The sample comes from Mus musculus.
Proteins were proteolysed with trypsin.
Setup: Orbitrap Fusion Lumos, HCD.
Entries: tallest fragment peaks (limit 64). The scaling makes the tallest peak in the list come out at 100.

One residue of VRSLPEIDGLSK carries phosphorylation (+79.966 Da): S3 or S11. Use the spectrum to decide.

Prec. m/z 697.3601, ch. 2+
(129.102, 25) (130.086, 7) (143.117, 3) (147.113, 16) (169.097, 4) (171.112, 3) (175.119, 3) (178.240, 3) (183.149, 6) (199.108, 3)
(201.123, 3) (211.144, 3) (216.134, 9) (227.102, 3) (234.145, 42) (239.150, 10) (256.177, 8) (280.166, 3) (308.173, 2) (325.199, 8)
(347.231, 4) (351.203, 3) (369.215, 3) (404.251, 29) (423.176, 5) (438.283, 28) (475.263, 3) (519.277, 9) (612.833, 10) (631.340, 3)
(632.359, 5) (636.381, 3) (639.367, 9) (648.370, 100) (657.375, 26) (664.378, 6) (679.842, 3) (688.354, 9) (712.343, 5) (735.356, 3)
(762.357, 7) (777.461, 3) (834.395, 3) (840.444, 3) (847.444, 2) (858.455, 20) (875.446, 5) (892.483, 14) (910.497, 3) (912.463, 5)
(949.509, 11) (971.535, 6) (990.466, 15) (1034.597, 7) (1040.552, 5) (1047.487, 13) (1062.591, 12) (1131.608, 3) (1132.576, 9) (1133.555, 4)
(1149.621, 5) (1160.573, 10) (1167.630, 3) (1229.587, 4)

So it is S3: VRS[Phospho]LPEIDGLSK. It is S3, and not S11, that fits y2 at 234.145, y4 at 404.251 and y8 at 858.455.

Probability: 99%
Explained peaks: y1-H2O 129.102, y1-NH3 130.086, int GL-CO 143.117, y1 147.113, int GL 171.112, int LP-CO 183.149, int PE-CO 199.108, int LS 201.123, int LP 211.144, y2-H2O 216.134, int PE 227.102, y2 234.145, b2-NH3 239.150, b2 256.177, y6-NH3(2+) 308.173, b3-H3PO4 325.199, y3 347.231, y4 404.251, b3 423.176, b4-H3PO4 438.283, b9-H3PO4(2+) 475.263, y5 519.277, y6 632.359, precursor-H3PO4(2+) 648.370, b6-H3PO4 664.378, precursor-H2O(2+) 688.354, b6 762.357, b7-H3PO4 777.461, y8-H2O 840.444, a7 847.444, y8 858.455, b7 875.446, b8-H3PO4 892.483, b9-H3PO4 949.509, y9 971.535, b8 990.466, y10-H3PO4 1040.552, b9 1047.487, b10-H3PO4 1062.591, a10 1132.576, b11-H3PO4 1149.621, b10 1160.573, b11-H2O 1229.587